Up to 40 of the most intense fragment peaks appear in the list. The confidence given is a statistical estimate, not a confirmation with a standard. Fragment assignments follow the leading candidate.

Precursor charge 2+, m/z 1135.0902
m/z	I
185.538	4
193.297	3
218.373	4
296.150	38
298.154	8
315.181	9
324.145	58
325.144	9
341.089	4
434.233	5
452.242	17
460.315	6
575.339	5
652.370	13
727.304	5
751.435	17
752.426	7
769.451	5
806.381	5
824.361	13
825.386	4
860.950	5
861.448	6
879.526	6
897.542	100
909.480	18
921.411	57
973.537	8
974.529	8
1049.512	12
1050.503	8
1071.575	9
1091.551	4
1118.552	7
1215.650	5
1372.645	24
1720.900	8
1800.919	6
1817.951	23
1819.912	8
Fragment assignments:
ion	m/z
a2	296.15
int WK	315.18
b2	324.15
b3-H2O	434.23
b3	452.24
y4	460.32
y5	575.34
int PPKDTI	652.37
int PWNDVD	727.30
y15++	860.95
y15++ iso1	861.45
y8-H2O	879.53
y8	897.54
y16++	909.48
y17++	973.54
b11	1372.65
y15	1720.90
y16-NH3	1800.92
y16	1817.95
Proposed sequence: HWKPPPWNDVDPPKDTIVK
Confidence in the match: good
Modified residues: none
Chemical formula: C107H157N27O28
Explained intensity: 64%
Taxon: Homo sapiens
Order taken from the database: H1-W2, P5-D11, P12-K14, T16-K19

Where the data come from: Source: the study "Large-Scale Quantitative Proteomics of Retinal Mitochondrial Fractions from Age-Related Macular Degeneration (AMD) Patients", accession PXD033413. Source organism: Homo sapiens. Conditions of this sample: material: retinal pigment epithelium, organelle-enriched fraction; clinical group: early AMD (Minnesota Grading System stage 2). enzyme=trypsin. Instrument used: Orbitrap Fusion Lumos.